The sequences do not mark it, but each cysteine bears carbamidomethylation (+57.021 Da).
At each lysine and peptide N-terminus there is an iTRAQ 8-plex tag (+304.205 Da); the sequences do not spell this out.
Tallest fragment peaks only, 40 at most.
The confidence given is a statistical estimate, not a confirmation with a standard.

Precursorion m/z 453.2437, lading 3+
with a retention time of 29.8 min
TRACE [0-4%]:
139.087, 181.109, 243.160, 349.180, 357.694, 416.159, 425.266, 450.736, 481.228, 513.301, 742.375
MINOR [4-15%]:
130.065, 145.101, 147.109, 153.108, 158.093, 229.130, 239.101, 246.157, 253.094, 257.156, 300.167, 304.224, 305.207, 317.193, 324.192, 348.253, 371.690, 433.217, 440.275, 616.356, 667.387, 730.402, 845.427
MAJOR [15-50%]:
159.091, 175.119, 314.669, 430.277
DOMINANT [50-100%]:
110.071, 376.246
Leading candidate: AHDNWLAAR - very strong, 99%
Modified residues: only the fixed ones | Formula: C53[13C]7H92N19[15N]O16 | Calculated monoisotopic mass: 1356.7205 Da | Mass error: -8.3 ppm | Matched intensity: 77% | Bond coverage: 8 of 8 | Taxon: Capra hircus | Neutral mass: 1356.709 Da
Peaks accounted for:
  110.071 H immonium
  158.093 y1-NH3
  159.091 W immonium
  175.119 y1
  229.130 y2-NH3
  246.157 y2
  253.094 int(HD)
  257.156 b2++
  300.167 y3-NH3
  314.669 b3++
  317.193 y3
  348.253 a1
  371.690 b4++
  376.246 b1
  416.159 int(DNW)
  430.277 y4
  513.301 b2
  616.356 y5
  730.402 y6
  742.375 b4
  845.427 y7

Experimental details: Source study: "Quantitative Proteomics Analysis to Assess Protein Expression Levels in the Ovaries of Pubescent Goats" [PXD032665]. The biological material was derived from Capra hircus. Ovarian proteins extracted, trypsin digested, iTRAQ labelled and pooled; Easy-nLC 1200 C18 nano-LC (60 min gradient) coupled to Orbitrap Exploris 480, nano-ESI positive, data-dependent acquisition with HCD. Recorded for this sample: strain: Anhui white goat; material: ovary; itraq mix: prepubertal and pubertal ovaries. The protease here was trypsin.